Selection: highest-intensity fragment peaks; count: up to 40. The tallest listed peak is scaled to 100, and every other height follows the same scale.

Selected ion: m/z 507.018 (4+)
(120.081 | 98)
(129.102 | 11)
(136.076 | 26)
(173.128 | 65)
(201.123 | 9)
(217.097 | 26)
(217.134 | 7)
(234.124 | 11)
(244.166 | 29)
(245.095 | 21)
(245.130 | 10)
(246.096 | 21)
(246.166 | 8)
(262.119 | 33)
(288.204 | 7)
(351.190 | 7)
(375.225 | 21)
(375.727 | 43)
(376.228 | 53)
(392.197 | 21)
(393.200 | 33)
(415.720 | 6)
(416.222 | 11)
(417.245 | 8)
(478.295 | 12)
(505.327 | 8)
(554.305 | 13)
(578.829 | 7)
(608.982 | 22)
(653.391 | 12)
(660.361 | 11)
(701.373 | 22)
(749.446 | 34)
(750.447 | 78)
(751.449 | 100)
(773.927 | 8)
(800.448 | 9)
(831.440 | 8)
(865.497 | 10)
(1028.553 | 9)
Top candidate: TVYDNLYKDIVFHEIR
Estimated probability: 0.99
Lower-ranked matches: none close
Elemental formula: C94H141N23O27 | Matched intensity: 36% | Cleavages seen: 11 of 15 | Taxon: Cellulophaga lytica | Precursor neutral mass: 2024.043 Da
Fragment ions: y2 = 288.204, y3 = 417.245, y4 = 554.305, y5 = 701.373, y5(2+) = 351.190, y6 = 800.448, y8 = 1028.553, y9(2+) = 578.829, y10(2+) = 660.361, y12(2+) = 773.927, y13(2+) = 831.440, y13(4+) = 416.222, y14(3+) = 608.982, b2 = 201.123, a2 = 173.128, immonium F = 120.081, immonium Y = 136.076

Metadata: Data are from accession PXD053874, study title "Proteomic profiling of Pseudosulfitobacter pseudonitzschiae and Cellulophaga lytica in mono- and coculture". Organisms in this study: Cellulophaga lytica and Pseudosulfitobacter pseudonitzschiae. The sample: material: cells from agar colonies; medium: RMAR agar (1.2% agar). The digestion used trypsin. Acquired on Orbitrap Exploris 480 with HCD.